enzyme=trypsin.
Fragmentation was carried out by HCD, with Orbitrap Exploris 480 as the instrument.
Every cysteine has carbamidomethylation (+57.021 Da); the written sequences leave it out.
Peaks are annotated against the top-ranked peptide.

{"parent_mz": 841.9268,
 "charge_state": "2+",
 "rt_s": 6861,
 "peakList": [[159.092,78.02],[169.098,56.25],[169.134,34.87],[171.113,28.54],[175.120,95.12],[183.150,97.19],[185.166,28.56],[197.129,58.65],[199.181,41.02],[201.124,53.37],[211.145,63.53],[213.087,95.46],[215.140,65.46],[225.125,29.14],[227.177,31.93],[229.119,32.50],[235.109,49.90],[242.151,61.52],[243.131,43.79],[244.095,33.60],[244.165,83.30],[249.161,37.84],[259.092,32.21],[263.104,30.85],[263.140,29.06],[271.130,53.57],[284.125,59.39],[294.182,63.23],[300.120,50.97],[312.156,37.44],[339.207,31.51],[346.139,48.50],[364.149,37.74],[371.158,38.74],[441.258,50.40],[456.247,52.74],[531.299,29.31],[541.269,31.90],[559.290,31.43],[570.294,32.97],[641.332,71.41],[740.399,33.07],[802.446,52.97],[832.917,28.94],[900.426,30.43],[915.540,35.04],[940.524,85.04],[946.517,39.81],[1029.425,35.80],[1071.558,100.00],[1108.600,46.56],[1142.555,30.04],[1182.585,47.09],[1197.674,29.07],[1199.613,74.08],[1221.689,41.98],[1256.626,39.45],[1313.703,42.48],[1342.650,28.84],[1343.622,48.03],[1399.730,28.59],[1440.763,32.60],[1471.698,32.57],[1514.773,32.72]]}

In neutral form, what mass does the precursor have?
A neutral mass of 1681.839 Da follows from (m/z − 1.00728) × 2.

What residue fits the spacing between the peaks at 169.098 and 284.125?
Delta = 115.027; match: aspartate (D) (residue mass 115.027).

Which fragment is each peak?
294.182 is y2+ +FK | 570.294 is y4+ +EF | 641.332 is y5+ +A | 740.399 is y6+ +V | 940.524 is y8+ +SL | 1071.558 is y9+ +M | 1199.613 is y10+ +Q | 1399.730 is y12+ +SL | 1514.773 is y13+ +D | 169.098 is b2+ +AP | 284.125 is b3+ +D | 371.158 is b4+ +S | 1182.585 is y10-NH3+ | 832.917 is prec-H2O++ | 300.120 is internal-PDS

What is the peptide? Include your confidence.
APDSLQMSLVAEFFK [99%]

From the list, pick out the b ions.
b2, b3 and b4.